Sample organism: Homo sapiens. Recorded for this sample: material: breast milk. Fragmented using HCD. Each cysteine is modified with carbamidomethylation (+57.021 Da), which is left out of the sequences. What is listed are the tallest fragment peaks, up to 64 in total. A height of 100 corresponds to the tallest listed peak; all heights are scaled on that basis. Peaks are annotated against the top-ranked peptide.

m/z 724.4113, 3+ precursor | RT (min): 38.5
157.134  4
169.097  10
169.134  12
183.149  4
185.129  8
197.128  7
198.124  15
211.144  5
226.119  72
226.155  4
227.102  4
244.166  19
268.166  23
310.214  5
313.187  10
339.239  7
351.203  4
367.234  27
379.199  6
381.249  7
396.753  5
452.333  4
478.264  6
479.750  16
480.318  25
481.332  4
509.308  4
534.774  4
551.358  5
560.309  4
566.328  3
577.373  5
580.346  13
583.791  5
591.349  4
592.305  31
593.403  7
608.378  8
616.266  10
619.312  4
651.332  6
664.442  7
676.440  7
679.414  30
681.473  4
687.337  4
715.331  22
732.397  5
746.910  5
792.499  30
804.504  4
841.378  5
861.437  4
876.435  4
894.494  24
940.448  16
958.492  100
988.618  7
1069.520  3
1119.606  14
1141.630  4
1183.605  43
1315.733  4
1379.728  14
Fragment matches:
- 244.166: y2
- 619.312: y5
- 732.397: y6
- 861.437: y7
- 958.492: y8
- 479.750: y8²⁺
- 1183.605: y10
- 592.305: y10²⁺
- 1379.728: y12
- 746.910: y13²⁺
- 185.129: b2
- 313.187: b3
- 580.346: b6
- 679.414: b7
- 792.499: b8
- 988.618: b10
- 226.155: y2-H2O
- 894.494: y8-CH4SO
- 1069.520: y9-NH3
- 534.774: y9-H2O²⁺
- 1119.606: y10-CH4SO
- 560.309: y10-CH4SO²⁺
- 583.791: y10-NH3²⁺
- 1315.733: y12-CH4SO
- 157.134: a2
- 169.097: int. PA
- 169.134: int. PV-CO
- 183.149: int. LP-CO
- 197.128: int. PV
- 198.124: int. QP-CO
- 211.144: int. LP
- 226.119: int. QP
- 227.102: int. PE
- 268.166: int. PAV
- 310.214: int. VLP
- 367.234: int. PAVV
- 480.318: int. PAVVL
- 577.373: int. PAVVLP
- 616.266: int. PEIM[Oxidation]E
- 715.331: int. PEIM[Oxidation]EV
Top hit: LAQPAVVLPVPQPEIM[Oxidation]EVPK
Estimated confidence: high, 99%
Elemental formula: C100H167N23O28S
Calculated monoisotopic mass: 2170.2072 Da
Share of listed intensity explained: 83%
Taxon: Homo sapiens
Precursor neutral mass: 2170.212 Da